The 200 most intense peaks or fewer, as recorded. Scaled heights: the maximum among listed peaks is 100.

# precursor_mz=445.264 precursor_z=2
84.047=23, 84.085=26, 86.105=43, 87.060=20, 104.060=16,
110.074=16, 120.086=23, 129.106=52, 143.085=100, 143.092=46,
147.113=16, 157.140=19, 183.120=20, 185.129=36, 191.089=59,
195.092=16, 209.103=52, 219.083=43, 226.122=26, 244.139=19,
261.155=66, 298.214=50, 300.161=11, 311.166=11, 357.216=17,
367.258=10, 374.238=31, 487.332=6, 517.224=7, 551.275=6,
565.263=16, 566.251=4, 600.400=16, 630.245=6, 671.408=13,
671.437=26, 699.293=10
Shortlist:
1. SMAILLNK (99%)
Modifications: none
Formula: C39H72N10O11S
Calculated mass: 888.5103 Da
Share of listed intensity explained: 36%
Fragment matches: 261.155: y2 | 191.089: a2 | 298.214: internal AIL | 219.083: b2 | 374.238: y3 | 671.437: y6 | 244.139: y2-NH3 | 357.216: y3-NH3 | 600.400: y5 | 147.113: y1 | 487.332: y4

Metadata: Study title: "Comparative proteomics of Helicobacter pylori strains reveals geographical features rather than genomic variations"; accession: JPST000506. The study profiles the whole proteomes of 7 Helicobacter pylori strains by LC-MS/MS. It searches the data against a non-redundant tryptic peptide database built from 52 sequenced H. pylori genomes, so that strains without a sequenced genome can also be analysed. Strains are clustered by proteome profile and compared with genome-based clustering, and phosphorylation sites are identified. Proteins were digested with trypsin.